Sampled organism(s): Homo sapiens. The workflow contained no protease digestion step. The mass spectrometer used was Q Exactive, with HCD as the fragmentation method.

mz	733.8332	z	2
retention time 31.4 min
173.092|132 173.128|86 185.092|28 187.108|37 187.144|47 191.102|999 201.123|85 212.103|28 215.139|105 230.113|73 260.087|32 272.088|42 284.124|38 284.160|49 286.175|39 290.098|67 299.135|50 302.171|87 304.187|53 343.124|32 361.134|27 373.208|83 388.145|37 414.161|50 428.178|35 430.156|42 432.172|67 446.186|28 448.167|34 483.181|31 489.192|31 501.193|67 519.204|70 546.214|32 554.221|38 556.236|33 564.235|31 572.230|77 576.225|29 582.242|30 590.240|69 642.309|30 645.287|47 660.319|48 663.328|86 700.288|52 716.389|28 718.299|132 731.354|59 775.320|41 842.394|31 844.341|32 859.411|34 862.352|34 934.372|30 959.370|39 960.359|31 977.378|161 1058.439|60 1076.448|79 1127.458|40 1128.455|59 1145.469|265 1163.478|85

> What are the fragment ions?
{"173.092": "y2-H2O+", "173.128": "internal-SL-CO", "187.108": "internal-VS", "187.144": "internal-LT-CO", "191.102": "y2+", "201.123": "internal-SL", "212.103": "b3-H2O+", "215.139": "internal-LT", "230.113": "b3+", "260.087": "internal-GSD", "272.088": "internal-SSD-H2O", "284.160": "internal-SLT-H2O", "286.175": "y3-H2O+", "290.098": "internal-SSD", "299.135": "b4-H2O+", "302.171": "internal-SLT", "304.187": "y3+", "361.134": "internal-ASSD", "373.208": "y4-H2O+", "388.145": "internal-QGSD", "414.161": "b5-H2O+", "432.172": "b5+", "501.193": "b6-H2O+", "519.204": "b6+", "572.230": "b7-H2O+", "590.240": "b7+", "700.288": "b8-H2O+", "718.299": "b8+", "731.354": "y8-H2O+", "775.320": "b9+", "844.341": "b10-H2O+", "859.411": "y9-H2O+", "862.352": "b10+", "959.370": "b11-H2O+", "960.359": "b11-NH3+", "977.378": "b11+", "1058.439": "b12-H2O+", "1076.448": "b12+", "1145.469": "b13-H2O+", "1163.478": "b13+"}

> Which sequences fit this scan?
AASSDSAQGSDVSLTA (confidence 99%)

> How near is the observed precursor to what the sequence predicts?
That is an error of -1.0 ppm, since the calculated m/z is 733.8339.

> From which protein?
HLA class I histocompatibility antigen, A alpha chain (HLA-A, P04439), residues 347 to 362.